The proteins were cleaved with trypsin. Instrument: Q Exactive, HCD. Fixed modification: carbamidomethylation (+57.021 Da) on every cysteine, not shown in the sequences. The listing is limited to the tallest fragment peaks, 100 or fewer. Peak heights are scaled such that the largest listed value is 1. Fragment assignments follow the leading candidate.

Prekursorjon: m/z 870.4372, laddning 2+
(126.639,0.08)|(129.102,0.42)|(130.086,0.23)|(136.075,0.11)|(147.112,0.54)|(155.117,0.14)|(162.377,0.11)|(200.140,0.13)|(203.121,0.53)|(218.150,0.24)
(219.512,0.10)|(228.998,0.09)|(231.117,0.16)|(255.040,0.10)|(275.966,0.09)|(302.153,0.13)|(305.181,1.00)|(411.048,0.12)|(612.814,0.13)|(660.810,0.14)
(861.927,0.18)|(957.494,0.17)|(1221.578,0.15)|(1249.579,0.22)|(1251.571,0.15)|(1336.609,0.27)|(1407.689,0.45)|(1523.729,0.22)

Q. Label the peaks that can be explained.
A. y1+ +K = 147.112, y2+ +A = 218.150, y3+ +S = 305.181, b2+ +VM = 231.117, b3+ +A = 302.153, b8+ = 957.494, b10+ +YE = 1249.579, b11+ +S = 1336.609, y1-H2O+ = 129.102, y1-NH3+ = 130.086, y2-H2O+ = 200.140, a2+ = 203.121, p-NH3++ = 861.927, immonium Y = 136.075

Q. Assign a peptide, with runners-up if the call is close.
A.
* VMAEIREQYESVSAK | 99%

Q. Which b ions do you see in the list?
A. b2, b3, b8, b10 and b11.

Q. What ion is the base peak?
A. The signal at m/z 305.181 is annotated y3+: the last 3 residues (SAK), charge 1+.

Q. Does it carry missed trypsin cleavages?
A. Missed after R6; count 1.